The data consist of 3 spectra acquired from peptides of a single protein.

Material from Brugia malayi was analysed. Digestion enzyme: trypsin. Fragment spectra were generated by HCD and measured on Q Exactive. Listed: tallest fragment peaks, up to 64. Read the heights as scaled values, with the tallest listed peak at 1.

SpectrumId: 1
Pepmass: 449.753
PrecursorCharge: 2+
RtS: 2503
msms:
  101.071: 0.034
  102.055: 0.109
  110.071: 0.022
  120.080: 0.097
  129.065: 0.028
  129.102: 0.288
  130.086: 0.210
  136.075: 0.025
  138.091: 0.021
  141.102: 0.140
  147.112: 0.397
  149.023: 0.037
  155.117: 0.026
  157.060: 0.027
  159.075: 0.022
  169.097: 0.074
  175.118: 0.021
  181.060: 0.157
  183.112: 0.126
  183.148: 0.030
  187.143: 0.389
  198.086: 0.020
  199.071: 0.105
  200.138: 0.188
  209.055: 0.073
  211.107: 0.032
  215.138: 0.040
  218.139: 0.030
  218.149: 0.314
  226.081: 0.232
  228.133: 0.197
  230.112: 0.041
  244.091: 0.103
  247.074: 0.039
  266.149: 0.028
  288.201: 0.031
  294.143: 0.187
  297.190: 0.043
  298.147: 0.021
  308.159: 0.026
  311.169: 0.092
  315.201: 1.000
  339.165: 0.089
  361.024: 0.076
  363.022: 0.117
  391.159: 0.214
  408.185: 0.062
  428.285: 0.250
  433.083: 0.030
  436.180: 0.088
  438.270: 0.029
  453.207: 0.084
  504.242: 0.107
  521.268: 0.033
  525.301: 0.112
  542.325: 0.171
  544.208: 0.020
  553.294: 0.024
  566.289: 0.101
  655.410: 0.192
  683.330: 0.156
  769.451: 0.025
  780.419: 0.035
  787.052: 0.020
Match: ENLNLPAK - 99%
Fragment assignments:
| m/z | ion |
|---|---|
| 315.201 | y3 |
| 147.112 | y1 |
| 218.149 | y2 |
| 129.102 | y1-18 |
| 428.285 | y4 |
| 226.081 | b2-18 |
| 130.086 | y1-17 |
| 228.133 | NL internal |
| 655.410 | y6 |
| 200.138 | y2-18 |
| 542.325 | y5 |
| 141.102 | PA-28 internal |
| 525.301 | y5-17 |
| 102.055 | a1 |
| 244.091 | b2 |
| 566.289 | b5-18 |
| 339.165 | b3-18 |
| 453.207 | b4-18 |
| 169.097 | PA internal |
| 297.190 | y3-18 |
| 438.270 | LNLP internal |
| 769.451 | y7 |

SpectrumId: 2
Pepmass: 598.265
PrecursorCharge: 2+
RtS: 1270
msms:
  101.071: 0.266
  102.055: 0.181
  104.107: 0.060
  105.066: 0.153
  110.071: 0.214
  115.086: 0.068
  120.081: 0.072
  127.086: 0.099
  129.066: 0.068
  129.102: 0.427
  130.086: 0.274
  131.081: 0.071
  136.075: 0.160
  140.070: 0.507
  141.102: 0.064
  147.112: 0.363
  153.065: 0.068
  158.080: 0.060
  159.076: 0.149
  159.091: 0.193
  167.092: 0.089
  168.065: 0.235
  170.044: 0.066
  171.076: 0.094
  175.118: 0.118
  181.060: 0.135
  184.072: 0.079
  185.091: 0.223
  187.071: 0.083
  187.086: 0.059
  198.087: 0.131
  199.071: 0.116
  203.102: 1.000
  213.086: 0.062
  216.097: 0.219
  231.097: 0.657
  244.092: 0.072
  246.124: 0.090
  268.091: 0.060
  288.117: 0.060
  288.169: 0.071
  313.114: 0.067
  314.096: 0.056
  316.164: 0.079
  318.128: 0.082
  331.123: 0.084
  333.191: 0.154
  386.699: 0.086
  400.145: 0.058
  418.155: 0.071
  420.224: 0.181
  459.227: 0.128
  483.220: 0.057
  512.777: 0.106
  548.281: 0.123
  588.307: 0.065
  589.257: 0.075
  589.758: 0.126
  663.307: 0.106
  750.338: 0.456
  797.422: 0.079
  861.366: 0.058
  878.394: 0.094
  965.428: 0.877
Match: TESQSDQSWK - 99%
Fragment assignments:
| m/z | ion |
|---|---|
| 203.102 | a2 |
| 965.428 | y8 |
| 231.097 | b2 |
| 750.338 | y6 |
| 129.102 | y1-18 |
| 147.112 | y1 |
| 130.086 | y1-17 |
| 101.071 | imm. Q |
| 216.097 | SQ internal |
| 159.091 | imm. W |
| 102.055 | imm. E |
| 420.224 | y3 |
| 333.191 | y2 |
| 198.087 | SQ-18 internal |
| 548.281 | y4 |
| 663.307 | y5 |
| 878.394 | y7 |
| 331.123 | QSD internal |
| 318.128 | b3 |
| 316.164 | y2-17 |
| 589.257 | precursor-18(2+) |
| 244.092 | DQ internal |
| 418.155 | SQSD internal |
| 313.114 | QSD-18 internal |
| 213.086 | b2-18 |
| 861.366 | y7-17 |
| 483.220 | y8(2+) |

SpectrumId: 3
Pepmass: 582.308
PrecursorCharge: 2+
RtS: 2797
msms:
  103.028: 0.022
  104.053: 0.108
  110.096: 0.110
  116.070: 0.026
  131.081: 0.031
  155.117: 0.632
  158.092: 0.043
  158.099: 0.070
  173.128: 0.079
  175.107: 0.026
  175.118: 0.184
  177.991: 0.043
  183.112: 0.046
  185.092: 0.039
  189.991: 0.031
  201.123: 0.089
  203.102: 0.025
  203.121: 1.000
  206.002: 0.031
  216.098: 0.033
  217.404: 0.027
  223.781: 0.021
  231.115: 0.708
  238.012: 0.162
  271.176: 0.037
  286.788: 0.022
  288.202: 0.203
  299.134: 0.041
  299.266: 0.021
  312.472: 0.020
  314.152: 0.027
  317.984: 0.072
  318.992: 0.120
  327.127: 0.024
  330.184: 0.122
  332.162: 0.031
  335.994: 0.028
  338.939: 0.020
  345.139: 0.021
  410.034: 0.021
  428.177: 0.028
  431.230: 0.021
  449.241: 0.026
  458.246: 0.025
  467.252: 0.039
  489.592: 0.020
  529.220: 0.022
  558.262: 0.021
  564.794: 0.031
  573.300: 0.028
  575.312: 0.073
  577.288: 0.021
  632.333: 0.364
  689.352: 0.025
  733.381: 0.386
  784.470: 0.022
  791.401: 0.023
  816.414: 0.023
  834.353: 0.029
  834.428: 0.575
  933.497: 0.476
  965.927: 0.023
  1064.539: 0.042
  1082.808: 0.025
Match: VMVTTGGTELR - 99%
Fragment assignments:
| m/z | ion |
|---|---|
| 203.121 | a2 |
| 231.115 | b2 |
| 834.428 | y8 |
| 933.497 | y9 |
| 733.381 | y7 |
| 632.333 | y6 |
| 288.202 | y2 |
| 175.118 | y1 |
| 330.184 | b3 |
| 104.053 | imm. M |
| 201.123 | VT internal |
| 173.128 | VT-28 internal |
| 575.312 | y5 |
| 183.112 | VT-18 internal |
| 158.092 | y1-17 |
| 1064.539 | y10 |
| 467.252 | y9(2+) |
| 185.092 | TT-18 internal |
| 271.176 | y2-17 |
| 216.098 | TGG internal |
| 332.162 | MVT internal |
| 573.300 | precursor-18(2+) |
| 314.152 | MVT-18 internal |
| 175.107 | TT-28 internal |
| 458.246 | y9-18(2+) |
| 203.102 | TT internal |
| 816.414 | y8-18 |
| 431.230 | b4 |
| 345.139 | GGTE internal |

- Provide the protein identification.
  RNA helicase (Bma-cgh-1, A0A4E9FBG8).

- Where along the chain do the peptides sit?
  TESQSDQSWK (5-14), ENLNLPAK (15-22), VMVTTGGTELR (136-146).

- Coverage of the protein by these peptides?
  29 of 471 amino acid residues (6%).